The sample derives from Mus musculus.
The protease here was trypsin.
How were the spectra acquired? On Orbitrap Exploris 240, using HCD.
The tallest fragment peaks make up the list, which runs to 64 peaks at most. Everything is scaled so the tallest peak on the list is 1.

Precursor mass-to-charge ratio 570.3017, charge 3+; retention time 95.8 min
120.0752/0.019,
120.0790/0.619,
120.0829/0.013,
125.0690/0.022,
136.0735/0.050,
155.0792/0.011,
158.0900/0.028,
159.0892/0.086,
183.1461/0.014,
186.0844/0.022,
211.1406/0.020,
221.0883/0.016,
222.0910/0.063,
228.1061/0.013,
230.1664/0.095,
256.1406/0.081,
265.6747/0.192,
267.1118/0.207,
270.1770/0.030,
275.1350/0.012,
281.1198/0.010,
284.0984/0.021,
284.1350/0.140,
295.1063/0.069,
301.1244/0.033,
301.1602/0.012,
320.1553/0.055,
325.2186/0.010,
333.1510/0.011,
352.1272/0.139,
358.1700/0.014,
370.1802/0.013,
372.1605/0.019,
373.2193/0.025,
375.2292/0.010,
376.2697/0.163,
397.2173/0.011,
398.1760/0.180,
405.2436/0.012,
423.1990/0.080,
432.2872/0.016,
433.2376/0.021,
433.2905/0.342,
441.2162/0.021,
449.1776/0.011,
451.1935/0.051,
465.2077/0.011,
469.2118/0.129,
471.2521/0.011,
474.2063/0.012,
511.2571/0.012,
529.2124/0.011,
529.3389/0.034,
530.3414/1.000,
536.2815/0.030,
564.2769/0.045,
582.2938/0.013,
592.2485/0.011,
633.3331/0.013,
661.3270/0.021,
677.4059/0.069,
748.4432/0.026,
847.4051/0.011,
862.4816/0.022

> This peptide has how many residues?
13 residues long.

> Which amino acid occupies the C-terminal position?
Residue: lysine (K).

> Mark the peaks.
376.2697 (y1), 433.2905 (y2), 530.3414 (y3), 265.6747 (y3++), 677.4059 (y4), 748.4432 (y5), 862.4816 (y6), 295.1063 (b2), 352.1272 (b3), 451.1935 (b4), 564.2769 (b5), 661.3270 (b6), 847.4051 (b7), 267.1118 (a2), 423.1990 (a4), 536.2815 (a5), 633.3331 (a6), 155.0792 (internal PG), 158.0900 (internal NA-CO), 183.1461 (internal LP-CO), 186.0844 (internal NA), 211.1406 (internal LP), 221.0883 (internal YG), 256.1406 (internal PW-CO), 270.1770 (internal GVL), 284.1350 (internal PW), 301.1244 (internal WN), 320.1553 (internal YGV), 333.1510 (internal NAF), 372.1605 (internal WNA), 397.2173 (internal LPW), 398.1760 (internal PWN), 433.2376 (internal YGVL), 469.2118 (internal PWNA), 511.2571 (internal LPWN), 120.0790 (F immonium), 136.0735 (Y immonium), 159.0892 (W immonium), 230.1664 (whole tag)

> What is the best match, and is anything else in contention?
MYGVLPWNAFPGK[TMT6plex] (confidence 99%)

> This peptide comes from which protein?
Myelin proteolipid protein (Plp1, P60202), residues 206 to 218.

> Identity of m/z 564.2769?
That's b5 at m/z 564.2769, in other words the first 5 residues (MYGVL), charge 1+.

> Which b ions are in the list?
b2, b3, b4, b5, b6 and b7.